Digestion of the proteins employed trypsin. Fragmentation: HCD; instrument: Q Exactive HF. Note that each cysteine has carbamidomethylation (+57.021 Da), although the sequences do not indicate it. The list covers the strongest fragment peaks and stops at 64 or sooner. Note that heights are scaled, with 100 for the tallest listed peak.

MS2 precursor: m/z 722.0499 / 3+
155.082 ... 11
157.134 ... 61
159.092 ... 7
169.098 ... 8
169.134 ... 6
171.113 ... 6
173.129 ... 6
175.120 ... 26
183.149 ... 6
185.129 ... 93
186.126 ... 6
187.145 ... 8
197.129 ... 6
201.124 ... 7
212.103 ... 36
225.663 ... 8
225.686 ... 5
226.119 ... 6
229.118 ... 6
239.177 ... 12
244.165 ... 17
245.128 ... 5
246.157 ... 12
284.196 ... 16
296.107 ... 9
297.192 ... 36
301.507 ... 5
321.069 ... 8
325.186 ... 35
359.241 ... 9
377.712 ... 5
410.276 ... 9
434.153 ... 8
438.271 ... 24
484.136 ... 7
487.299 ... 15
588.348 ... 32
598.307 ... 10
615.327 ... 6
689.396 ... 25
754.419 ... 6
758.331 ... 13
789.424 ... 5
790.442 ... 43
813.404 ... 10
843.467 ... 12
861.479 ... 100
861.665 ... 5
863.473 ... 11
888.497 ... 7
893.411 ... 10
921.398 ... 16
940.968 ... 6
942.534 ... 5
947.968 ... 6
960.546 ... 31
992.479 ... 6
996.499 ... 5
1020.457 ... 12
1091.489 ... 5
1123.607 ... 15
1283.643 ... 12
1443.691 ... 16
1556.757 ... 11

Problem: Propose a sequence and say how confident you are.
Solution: ALVPGGILCCYVATTTQLAR - 99%

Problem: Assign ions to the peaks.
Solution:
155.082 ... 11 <int PG>
157.134 ... 61 <a2+>
159.092 ... 7 <?>
169.098 ... 8 <?>
169.134 ... 6 <int VP-CO>
171.113 ... 6 <int GI>
173.129 ... 6 <?>
175.120 ... 26 <y1+>
183.149 ... 6 <?>
185.129 ... 93 <b2+>
186.126 ... 6 <?>
187.145 ... 8 <?>
197.129 ... 6 <int VP>
201.124 ... 7 <?>
212.103 ... 36 <int PGG>
225.663 ... 8 <?>
225.686 ... 5 <?>
226.119 ... 6 <?>
229.118 ... 6 <?>
239.177 ... 12 <?>
244.165 ... 17 <?>
245.128 ... 5 <?>
246.157 ... 12 <y2+>
284.196 ... 16 <b3+>
296.107 ... 9 <?>
297.192 ... 36 <?>
301.507 ... 5 <?>
321.069 ... 8 <int CC>
325.186 ... 35 <int PGGI>
359.241 ... 9 <y3+>
377.712 ... 5 <?>
410.276 ... 9 <a5+>
434.153 ... 8 <int LCC>
438.271 ... 24 <b5+>
484.136 ... 7 <int CCY>
487.299 ... 15 <y4+>
588.348 ... 32 <y5+>
598.307 ... 10 <int PGGILC>
615.327 ... 6 <?>
689.396 ... 25 <y6+>
754.419 ... 6 <?>
758.331 ... 13 <?>
789.424 ... 5 <?>
790.442 ... 43 <y7+>
813.404 ... 10 <?>
843.467 ... 12 <y8-H2O+>
861.479 ... 100 <y8+>
861.665 ... 5 <?>
863.473 ... 11 <b9-H2O+>
888.497 ... 7 <?>
893.411 ... 10 <?>
921.398 ... 16 <?>
940.968 ... 6 <y17++>
942.534 ... 5 <y9-H2O+>
947.968 ... 6 <?>
960.546 ... 31 <y9+>
992.479 ... 6 <?>
996.499 ... 5 <?>
1020.457 ... 12 <?>
1091.489 ... 5 <?>
1123.607 ... 15 <y10+>
1283.643 ... 12 <y11+>
1443.691 ... 16 <y12+>
1556.757 ... 11 <y13+>

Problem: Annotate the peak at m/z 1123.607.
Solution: m/z 1123.607, ion y10+, the last 10 residues (YVATTTQLAR), charge 1+.

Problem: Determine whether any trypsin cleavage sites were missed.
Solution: It has none.

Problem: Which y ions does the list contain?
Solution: y1, y2, y3, y4, y5, y6, y7, y8, y9, y10, y11, y12, y13 and y17.

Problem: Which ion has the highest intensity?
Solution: The peak at m/z 861.479 comes from y8+, that is, the last 8 residues (ATTTQLAR), charge 1+.